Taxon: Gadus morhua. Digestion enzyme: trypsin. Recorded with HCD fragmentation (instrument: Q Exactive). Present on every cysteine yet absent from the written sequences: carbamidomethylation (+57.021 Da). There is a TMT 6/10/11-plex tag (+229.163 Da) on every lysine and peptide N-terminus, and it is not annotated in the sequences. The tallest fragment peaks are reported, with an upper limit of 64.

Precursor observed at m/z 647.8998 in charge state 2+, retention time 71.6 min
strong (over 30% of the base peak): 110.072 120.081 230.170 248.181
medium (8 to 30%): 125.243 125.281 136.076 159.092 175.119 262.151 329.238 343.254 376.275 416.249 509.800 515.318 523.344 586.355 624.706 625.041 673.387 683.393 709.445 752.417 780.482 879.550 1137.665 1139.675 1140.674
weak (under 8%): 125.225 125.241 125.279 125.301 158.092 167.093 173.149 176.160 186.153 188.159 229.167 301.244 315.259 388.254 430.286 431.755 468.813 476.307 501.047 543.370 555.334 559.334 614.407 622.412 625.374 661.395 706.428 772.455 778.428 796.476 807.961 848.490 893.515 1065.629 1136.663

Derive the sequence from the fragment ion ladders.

Neutral mass 1293.785 Da (precursor m/z 647.8998, 2+).

The y ladder begins at 19.018 (water plus a proton) and is read from the C-terminus:
y1 376.275: +357.257 = K(+229.16)
y2 523.344: +147.069 = F
y3 622.412: +99.068 = V
y4 709.445: +87.033 = S
y5 780.482: +71.037 = A
y6 879.550: +99.068 = V
How far from the last y ion to MH+? 415.24 = W with the terminal +229.16

With a proton (1.007) as the starting point, the b ladder from the N-terminus reads:
b1 416.249: +415.242 = W with the terminal +229.16
b2 515.318: +99.069 = V
b3 586.355: +71.037 = A
b4 673.387: +87.032 = S
b5 772.455: +99.068 = V
Last b -> MH+ - H2O (whole peptide): 504.33 = a gap that may be F + K(+229.16) (this step gives no order)

Peptide matched to the spectrum: WVASVFK, computed mass 1293.785 Da.

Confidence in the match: 99%
Peak annotations: 120.081 (imm. F), 159.092 (imm. W), 230.170 (intact tag), 376.275 (y1), 388.254 (a1), 416.249 (b1), 515.318 (b2), 523.344 (y2), 586.355 (b3), 622.412 (y3), 673.387 (b4), 709.445 (y4), 772.455 (b5), 780.482 (y5), 879.550 (y6)